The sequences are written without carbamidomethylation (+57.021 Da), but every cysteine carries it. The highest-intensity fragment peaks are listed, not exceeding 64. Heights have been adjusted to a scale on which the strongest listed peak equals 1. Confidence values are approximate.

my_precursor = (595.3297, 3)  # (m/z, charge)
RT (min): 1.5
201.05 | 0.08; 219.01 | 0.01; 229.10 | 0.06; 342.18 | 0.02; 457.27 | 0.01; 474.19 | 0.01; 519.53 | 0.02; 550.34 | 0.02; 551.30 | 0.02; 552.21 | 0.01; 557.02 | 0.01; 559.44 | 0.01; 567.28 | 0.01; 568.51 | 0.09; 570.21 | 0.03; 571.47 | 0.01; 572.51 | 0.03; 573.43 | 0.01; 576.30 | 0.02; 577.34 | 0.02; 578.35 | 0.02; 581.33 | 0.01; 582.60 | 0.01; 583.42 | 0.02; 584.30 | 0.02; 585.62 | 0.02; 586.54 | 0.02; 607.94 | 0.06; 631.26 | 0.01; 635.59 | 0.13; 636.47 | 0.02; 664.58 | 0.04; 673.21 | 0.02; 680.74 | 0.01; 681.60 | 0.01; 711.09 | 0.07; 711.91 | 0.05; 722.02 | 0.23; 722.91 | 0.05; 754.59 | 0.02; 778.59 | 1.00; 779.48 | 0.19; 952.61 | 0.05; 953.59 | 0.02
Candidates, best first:
1) DILDLADTVSELRPVK: 90%
Modified residues: none
Formula: C78H134N20O27
Calculated monoisotopic mass: 1782.9727 Da
Matched intensity: 57%
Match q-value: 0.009
Observed mass: 1782.967 Da
Peak labels:
201.05 | 0.08 = a2; 219.01 | 0.01 = ?; 229.10 | 0.06 = ?; 342.18 | 0.02 = ?; 457.27 | 0.01 = ?; 474.19 | 0.01 = ?; 519.53 | 0.02 = y14+++; 550.34 | 0.02 = ?; 551.30 | 0.02 = ?; 552.21 | 0.01 = ?; 557.02 | 0.01 = ?; 559.44 | 0.01 = ?; 567.28 | 0.01 = ?; 568.51 | 0.09 = ?; 570.21 | 0.03 = b5; 571.47 | 0.01 = ?; 572.51 | 0.03 = y10++; 573.43 | 0.01 = ?; 576.30 | 0.02 = ?; 577.34 | 0.02 = ?; 578.35 | 0.02 = ?; 581.33 | 0.01 = ?; 582.60 | 0.01 = ?; 583.42 | 0.02 = ?; 584.30 | 0.02 = ?; 585.62 | 0.02 = ?; 586.54 | 0.02 = ?; 607.94 | 0.06 = y11++; 631.26 | 0.01 = ?; 635.59 | 0.13 = ?; 636.47 | 0.02 = ?; 664.58 | 0.04 = y12++; 673.21 | 0.02 = ?; 680.74 | 0.01 = ?; 681.60 | 0.01 = ?; 711.09 | 0.07 = ?; 711.91 | 0.05 = ?; 722.02 | 0.23 = y13++; 722.91 | 0.05 = ?; 754.59 | 0.02 = ?; 778.59 | 1.00 = y14++; 779.48 | 0.19 = ?; 952.61 | 0.05 = ?; 953.59 | 0.02 = ?

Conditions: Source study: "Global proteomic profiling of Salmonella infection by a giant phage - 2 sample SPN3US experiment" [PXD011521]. The digesting enzyme was trypsin. Spectra were acquired on LTQ Orbitrap Velos. Expect fragment mass errors of up to 0.5 m/z.